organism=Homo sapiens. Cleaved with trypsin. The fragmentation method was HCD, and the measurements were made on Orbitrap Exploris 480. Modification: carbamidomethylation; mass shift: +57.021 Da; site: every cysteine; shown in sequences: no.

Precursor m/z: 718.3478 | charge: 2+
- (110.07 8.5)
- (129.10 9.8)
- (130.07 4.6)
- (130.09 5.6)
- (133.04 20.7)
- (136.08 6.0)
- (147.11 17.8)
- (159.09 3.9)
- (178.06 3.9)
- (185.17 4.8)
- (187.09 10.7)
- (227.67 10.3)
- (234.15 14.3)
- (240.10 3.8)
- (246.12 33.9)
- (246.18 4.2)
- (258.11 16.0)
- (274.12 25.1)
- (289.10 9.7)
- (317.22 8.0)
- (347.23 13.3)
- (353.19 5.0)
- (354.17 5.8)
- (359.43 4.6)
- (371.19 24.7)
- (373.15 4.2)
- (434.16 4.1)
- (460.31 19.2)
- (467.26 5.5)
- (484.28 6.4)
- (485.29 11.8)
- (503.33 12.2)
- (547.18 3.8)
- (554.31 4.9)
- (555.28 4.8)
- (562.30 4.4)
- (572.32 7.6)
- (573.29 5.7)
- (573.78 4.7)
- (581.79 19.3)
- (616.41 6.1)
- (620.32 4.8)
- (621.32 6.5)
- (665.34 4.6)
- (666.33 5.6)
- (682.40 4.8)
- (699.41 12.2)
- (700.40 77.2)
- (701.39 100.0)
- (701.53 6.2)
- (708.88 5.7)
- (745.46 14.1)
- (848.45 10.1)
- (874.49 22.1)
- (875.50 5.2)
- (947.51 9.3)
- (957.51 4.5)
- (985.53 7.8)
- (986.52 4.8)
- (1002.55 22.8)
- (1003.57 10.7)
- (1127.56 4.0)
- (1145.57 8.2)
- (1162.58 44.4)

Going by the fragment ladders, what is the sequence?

The precursor is at m/z 718.3478, its charge is 2+, and its neutral mass is 1434.681 Da.

Reading the y ions from the C-terminus, with water plus a proton (19.018) as the start:
y1 147.11: +128.09 = K
y2 246.18: +99.07 = V
y3 317.22: +71.04 = A
y5 503.33: +186.11 = possibly S + V
y6 616.41: +113.08 = L/I
y7 745.46: +129.05 = E
y8 874.49: +129.03 = E
y9 1002.55: +128.06 = Q
y10 1162.58: +160.03 = C(+57.02)
MH+ exceeds the last y ion by 273.11, corresponding to possibly C(+57.02) + L/I, or S + W

b fragments, read from the N-terminus, starting with one proton (1.007):
b2 274.12: +273.11 = possibly C(+57.02) + L/I, or S + W
b3 434.16: +160.04 = C(+57.02)

Putting the steps together: [273.11]CQEEL[186.11]AVK. This is not a full sequence. Leu and Ile weigh the same, so both are written L.

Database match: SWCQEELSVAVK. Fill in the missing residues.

273.11 Da is SW, whose residues add up to 273.111.
186.11 Da is SV, whose residues add up to 186.100.
The whole peptide comes to 1434.681 Da, against 1434.681 measured.

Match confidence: 99%
Interpreted peaks: y1 = 147.11 | y2 = 246.18 | y3 = 317.22 | y5 = 503.33 | y6 = 616.41 | y7 = 745.46 | y8 = 874.49 | y9 = 1002.55 | y10 = 1162.58 | y10^2+ = 581.79 | b2 = 274.12 | b3 = 434.16 | y1-H2O = 129.10 | y1-NH3 = 130.09 | y9-NH3 = 985.53 | y10-NH3 = 1145.57 | y10-NH3^2+ = 573.29 | y11-NH3^2+ = 666.33 | a2 = 246.12 | imm C(cam) = 133.04 | imm W = 159.09